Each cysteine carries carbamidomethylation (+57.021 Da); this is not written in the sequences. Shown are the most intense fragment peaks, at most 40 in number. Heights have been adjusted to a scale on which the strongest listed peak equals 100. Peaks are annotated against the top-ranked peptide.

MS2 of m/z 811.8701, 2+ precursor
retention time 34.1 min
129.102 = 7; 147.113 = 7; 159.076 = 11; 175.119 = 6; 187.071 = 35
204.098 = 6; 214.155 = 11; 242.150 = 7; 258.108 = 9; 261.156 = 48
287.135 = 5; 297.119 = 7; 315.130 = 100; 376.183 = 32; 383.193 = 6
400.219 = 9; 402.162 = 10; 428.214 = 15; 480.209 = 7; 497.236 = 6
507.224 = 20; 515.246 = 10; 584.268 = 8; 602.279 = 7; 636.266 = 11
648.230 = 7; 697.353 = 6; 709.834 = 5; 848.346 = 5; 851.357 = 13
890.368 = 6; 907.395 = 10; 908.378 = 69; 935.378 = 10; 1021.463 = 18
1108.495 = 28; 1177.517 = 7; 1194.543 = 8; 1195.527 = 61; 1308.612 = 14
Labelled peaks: 147.113 is y1 | 261.156 is y2 | 376.183 is y3 | 507.224 is y4 | 636.266 is y5 | 851.357 is y7 | 908.378 is y8 | 1021.463 is y9 | 1108.495 is y10 | 1195.527 is y11 | 1308.612 is y12 | 187.071 is b2 | 315.130 is b3 | 428.214 is b4 | 515.246 is b5 | 602.279 is b6 | 129.102 is y1-H2O | 890.368 is y8-H2O | 1177.517 is y11-H2O | 709.834 is y13-H2O++ | 297.119 is b3-H2O | 497.236 is b5-H2O | 584.268 is b6-H2O | 697.353 is b7-H2O | 159.076 is a2 | 287.135 is a3 | 400.219 is a4 | 214.155 is QI-CO internal | 242.150 is QI internal | 258.108 is EQ internal | 402.162 is GSQE internal
Likeliest peptide: GEQISSIGSQEMN[+0.9840]NK [0.95]
PTMs: deamidation on N13; Formula: C64H107N19O28S; Share of listed intensity explained: 90%; Source protein: L-asparagine amidohydrolase (ansA, A0AA86AQI4); Residues: 70-84; Neutral mass: 1621.726 Da; Order taken from the database: G1-E2, S9-Q10

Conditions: Species listed for the study: Sulfurospirillum multivorans and Sulfurospirillum cavolei NBRC 109482. Proteomics of Sulfurospirillum multivorans and Sulfurospirillum cavolei to study fermentative hydrogen production. Cells were grown on pyruvate alone (fermentation) or pyruvate with fumarate as electron acceptor (respiration), and their proteomes were compared to identify the hydrogenase and enzymes involved in fermentation. Recorded for this sample: material: cells; extract: crude extract, short SDS gel cleanup. Peptides were produced with trypsin as the protease. Note that the data were acquired on Orbitrap Fusion with HCD fragmentation.